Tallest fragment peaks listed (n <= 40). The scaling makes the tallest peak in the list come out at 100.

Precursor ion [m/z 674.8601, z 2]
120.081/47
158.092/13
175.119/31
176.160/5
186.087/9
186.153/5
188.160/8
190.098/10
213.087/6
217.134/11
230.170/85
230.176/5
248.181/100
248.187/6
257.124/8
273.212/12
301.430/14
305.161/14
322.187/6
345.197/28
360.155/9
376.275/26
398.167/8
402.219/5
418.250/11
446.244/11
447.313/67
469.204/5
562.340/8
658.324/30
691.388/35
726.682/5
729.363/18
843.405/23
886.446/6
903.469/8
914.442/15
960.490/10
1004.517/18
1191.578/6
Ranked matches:
1. [+229.1629]-DTPDANAIFR, 99%
Chemical formula: C56[13C]4H94N15[15N]O19 | Calculated mass: 1347.6986 Da | Precursor error: +5.2 ppm | Share of listed intensity explained: 58% | Source protein: Ras GTPase-activating protein 2 (Rasa2, P58069) | Protein's organism: Mus musculus
Matched peaks:
y1	175.119
y2	322.187
y6	691.388
y8	903.469
y9	1004.517
b1	345.197
b2	446.244
b4	658.324
b5	729.363
b6	843.405
b7	914.442
y1-17	158.092
y2-17	305.161
y8-17	886.446
a2	418.250
internal AN	186.087
internal PD	213.087
internal ANA	257.124
internal PDAN	398.167
internal PDANA	469.204
imm(F)	120.081
whole tag	230.170

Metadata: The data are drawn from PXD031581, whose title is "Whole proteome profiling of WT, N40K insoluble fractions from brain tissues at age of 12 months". The material is from Mus musculus. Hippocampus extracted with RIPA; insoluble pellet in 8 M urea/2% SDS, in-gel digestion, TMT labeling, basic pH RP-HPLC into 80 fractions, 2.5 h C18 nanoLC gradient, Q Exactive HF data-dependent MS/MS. The peptides come from proteins digested with trypsin. The spectra come from Q Exactive HF, and fragmentation was by HCD.